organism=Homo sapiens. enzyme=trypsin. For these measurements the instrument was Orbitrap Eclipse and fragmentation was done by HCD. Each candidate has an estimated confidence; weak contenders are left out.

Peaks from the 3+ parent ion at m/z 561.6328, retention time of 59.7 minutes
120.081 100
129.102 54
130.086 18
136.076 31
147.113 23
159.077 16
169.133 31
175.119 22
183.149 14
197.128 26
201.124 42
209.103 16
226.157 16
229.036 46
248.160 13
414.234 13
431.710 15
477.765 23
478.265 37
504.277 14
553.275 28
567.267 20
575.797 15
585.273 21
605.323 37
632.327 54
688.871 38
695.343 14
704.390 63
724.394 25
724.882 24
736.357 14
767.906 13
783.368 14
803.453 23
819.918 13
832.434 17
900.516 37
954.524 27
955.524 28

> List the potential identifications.
AHFQTPTPVVTDTLR
Assignment confidence: 99%

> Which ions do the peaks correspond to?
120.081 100 F immonium
129.102 54 unknown
130.086 18 unknown
136.076 31 unknown
147.113 23 unknown
159.077 16 unknown
169.133 31 unknown
175.119 22 y1
183.149 14 unknown
197.128 26 unknown
201.124 42 unknown
209.103 16 b2
226.157 16 unknown
229.036 46 unknown
248.160 13 unknown
414.234 13 unknown
431.710 15 b8-H2O^2+
477.765 23 unknown
478.265 37 unknown
504.277 14 y4
553.275 28 unknown
567.267 20 b5-H2O
575.797 15 unknown
585.273 21 b5
605.323 37 y5
632.327 54 unknown
688.871 38 unknown
695.343 14 unknown
704.390 63 y6
724.394 25 unknown
724.882 24 unknown
736.357 14 unknown
767.906 13 unknown
783.368 14 b7
803.453 23 y7
819.918 13 unknown
832.434 17 unknown
900.516 37 y8
954.524 27 unknown
955.524 28 unknown

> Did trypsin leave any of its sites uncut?
The peptide contains none.

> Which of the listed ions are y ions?
y1, y4, y5, y6, y7 and y8.

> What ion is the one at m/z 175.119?
For m/z 175.119, the assignment is y1: the last residue (R), charge 1+.